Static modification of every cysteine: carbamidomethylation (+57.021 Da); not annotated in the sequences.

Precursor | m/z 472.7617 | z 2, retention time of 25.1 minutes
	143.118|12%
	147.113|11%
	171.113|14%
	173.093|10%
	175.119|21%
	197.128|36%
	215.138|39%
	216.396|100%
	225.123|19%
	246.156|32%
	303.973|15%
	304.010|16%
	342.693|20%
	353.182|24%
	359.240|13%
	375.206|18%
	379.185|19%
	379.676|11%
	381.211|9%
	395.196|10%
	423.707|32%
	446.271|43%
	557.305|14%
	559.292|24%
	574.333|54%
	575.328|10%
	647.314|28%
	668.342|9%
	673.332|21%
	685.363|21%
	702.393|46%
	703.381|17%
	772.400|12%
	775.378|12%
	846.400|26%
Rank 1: ELQQSIAR (confident)
Modifications: none; Theoretical neutral mass: 943.5087 Da; Matched intensity: 42%; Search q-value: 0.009; Protein's organism: Danio rerio; Observed mass: 943.509 Da; Order not fixed by the main ion series: E1-L2
Interpreted peaks:
175.119 → y1
215.138 → a2
225.123 → b2-H2O
246.156 → y2
342.693 → y6-H2O++
353.182 → b3-H2O
359.240 → y3
446.271 → y4
557.305 → y5-NH3
574.333 → y5
685.363 → y6-NH3
702.393 → y6
Likely interfering peptide: ATVNPSPMK (2+, m/z 472.75): y1 147.113, b2 173.093, y3 375.206, y5 559.292, y6 673.332, y7 772.400

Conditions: This one is from Danio rerio. Outer segments isolated from dissected retinae, sucrose gradient enrichment, iST kit digestion (trypsin), iRT spike-in; nanoLC C18 (M-Class) on Q Exactive HF-X, DDA top20 HCD, label-free quantification. Experimental condition: material: photoreceptor outer segments (retina); genotype: wild type sibling; time: adult, 5 months; extract: sucrose gradient enriched outer segments. The peptides come from proteins digested with trypsin. Fragmentation mode: HCD.